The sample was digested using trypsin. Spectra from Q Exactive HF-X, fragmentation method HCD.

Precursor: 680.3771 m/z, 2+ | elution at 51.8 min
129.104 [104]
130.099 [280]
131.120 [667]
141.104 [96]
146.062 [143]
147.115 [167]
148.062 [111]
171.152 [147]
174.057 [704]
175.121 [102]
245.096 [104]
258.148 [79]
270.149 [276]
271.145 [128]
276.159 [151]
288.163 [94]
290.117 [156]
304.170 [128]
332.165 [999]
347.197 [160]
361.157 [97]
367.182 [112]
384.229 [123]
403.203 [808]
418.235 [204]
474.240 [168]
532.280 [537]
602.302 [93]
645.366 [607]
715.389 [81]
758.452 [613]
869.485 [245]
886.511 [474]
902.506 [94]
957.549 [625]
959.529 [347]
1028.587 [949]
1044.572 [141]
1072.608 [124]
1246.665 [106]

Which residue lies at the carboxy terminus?
Lysine, K.

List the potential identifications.
LW[Dioxidation]AAQLINAAEK, 90%

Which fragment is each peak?
147.115	y1 +K
276.159	y2 +E
347.197	y3 +A
418.235	y4 +A
532.280	y5 +N
645.366	y6 +I
758.452	y7 +L
886.511	y8 +Q
957.549	y9 +A
1028.587	y10 +A
1246.665	y11 +W[Dioxidation]
332.165	b2 +LW[Dioxidation]
403.203	b3 +A
474.240	b4 +A
602.302	b5 +Q
715.389	b6 +L
129.104	y1-H2O
258.148	y2-H2O
869.485	y8-NH3
304.170	a2
271.145	internal AAQ
290.117	internal W[Dioxidation]A
361.157	internal W[Dioxidation]AA
384.229	internal AAQL